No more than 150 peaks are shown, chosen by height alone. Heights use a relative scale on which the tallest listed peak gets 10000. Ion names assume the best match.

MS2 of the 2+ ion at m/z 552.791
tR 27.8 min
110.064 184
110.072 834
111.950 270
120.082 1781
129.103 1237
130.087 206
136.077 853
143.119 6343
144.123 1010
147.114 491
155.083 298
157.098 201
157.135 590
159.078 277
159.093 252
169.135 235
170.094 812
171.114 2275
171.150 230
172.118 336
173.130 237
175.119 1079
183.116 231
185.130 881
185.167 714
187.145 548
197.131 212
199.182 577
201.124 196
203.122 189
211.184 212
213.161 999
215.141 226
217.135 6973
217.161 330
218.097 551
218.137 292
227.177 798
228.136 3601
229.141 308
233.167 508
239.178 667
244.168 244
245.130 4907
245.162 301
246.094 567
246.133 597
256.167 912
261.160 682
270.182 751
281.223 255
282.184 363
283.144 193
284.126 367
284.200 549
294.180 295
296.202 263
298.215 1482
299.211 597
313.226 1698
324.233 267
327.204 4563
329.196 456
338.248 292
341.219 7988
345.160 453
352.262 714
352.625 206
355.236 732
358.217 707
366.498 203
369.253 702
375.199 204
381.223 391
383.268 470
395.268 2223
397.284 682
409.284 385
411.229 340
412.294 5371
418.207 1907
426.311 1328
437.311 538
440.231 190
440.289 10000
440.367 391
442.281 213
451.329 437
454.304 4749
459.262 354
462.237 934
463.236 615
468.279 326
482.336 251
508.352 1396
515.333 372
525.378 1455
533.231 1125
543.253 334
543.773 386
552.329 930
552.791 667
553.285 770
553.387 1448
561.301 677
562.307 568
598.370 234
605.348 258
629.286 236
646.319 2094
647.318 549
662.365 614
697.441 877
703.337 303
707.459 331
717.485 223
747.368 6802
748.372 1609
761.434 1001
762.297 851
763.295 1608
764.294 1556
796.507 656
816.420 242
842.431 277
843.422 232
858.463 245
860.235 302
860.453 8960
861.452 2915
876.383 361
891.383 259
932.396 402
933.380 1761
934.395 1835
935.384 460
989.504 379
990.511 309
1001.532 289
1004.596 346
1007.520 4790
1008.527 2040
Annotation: imm F = 120.082; y1 = 175.119; a2 = 217.135; a2 iso1 = 218.137; b2 = 245.130; b2 iso1 = 246.133; b3 = 358.217; y3 = 418.207; b4 = 459.262; y4 = 533.231; p^2 = 552.791; y5-NH3 = 629.286; y5 = 646.319; y5 iso1 = 647.318; y6 = 747.368; y6 iso1 = 748.372; y7-NH3 = 843.422; y7 = 860.453; y7 iso1 = 861.452; y8-H2O = 989.504; y8-H2O iso1 = 990.511; y8 = 1007.520; y8 iso1 = 1008.527
Call: PFLTLDNER 99%
Modifications: none
Calculated monoisotopic mass: 1103.5611 Da
Bond coverage: 7 of 8
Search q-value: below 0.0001
From protein: Nitroreductase (C3Y92_12535, A0A4P6HLE3)
Location: 2-10
Neutral mass: 1103.567 Da

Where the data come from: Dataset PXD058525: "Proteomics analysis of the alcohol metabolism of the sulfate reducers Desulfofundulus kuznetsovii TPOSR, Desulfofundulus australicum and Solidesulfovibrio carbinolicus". Experimental condition: material: cells; genotype: wild type; treatment: electron donor: methanol; dose: 20 mM; medium: sulfate basal medium with cobalt and vitamin B12; time: mid-exponential phase. The proteins had been digested by trypsin. These are HCD spectra acquired on Orbitrap Exploris 480.